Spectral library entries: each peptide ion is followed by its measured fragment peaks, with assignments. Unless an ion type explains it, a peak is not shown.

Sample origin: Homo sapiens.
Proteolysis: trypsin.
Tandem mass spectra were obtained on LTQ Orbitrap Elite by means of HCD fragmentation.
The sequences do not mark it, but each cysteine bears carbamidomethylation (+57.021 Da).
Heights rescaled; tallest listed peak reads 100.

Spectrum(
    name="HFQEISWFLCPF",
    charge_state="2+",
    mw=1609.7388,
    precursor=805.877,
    peak_list=[
    (120.08, 23, "F immonium"),
    (133.04, 10, "C(cam) immonium"),
    (159.09, 9, "W immonium"),
    (201.12, 2, "internal IS"),
    (215.14, 2, "internal EI-CO"),
    (243.13, 2, "internal EI"),
    (257.14, 3, "a2"),
    (263.14, 100, "y2"),
    (285.13, 14, "b2"),
    (395.18, 9, "b3-H2O"),
    (405.16, 10, "y3-H2O"),
    (413.19, 3, "b3"),
    (421.18, 3, "internal SWF"),
    (423.17, 17, "y3"),
    (514.24, 2, "a4"),
    (542.24, 17, "b4"),
    (655.32, 11, "b5"),
    (724.34, 10, "b6-H2O"),
    (742.34, 9, "b6"),
    (910.42, 8, "b7-H2O"),
    (928.43, 13, "b7"),
    (1075.50, 20, "b8")
]
)
Confidence: 99%